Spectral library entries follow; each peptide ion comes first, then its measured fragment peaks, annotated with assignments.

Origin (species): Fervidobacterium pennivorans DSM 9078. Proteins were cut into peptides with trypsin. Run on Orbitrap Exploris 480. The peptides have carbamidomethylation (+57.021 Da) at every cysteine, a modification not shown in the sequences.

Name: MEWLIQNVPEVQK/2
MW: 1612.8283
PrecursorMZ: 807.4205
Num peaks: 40
120.081 19
129.102 24 y1-H2O
130.086 20 y1-NH3
147.112 48 y1
157.060 16
159.091 73 immonium W
185.055 15
186.087 28
202.082 66
226.544 48
233.095 15 a2
242.078 16
243.108 18
244.092 21
259.104 65
261.089 30 b2
272.176 17
276.131 25
294.182 56
300.171 17
370.135 21
374.241 17 y3
410.130 14
447.169 58 b3
457.249 23
560.255 20 b4
571.287 44
600.336 91 y5
699.403 17 y6
700.325 53
813.426 55
814.419 21
924.458 53
941.488 65 y8
1039.476 15
1054.587 30 y9
1056.497 83
1167.676 14 y10
1169.578 28
1226.605 100
Estimated confidence: almost certain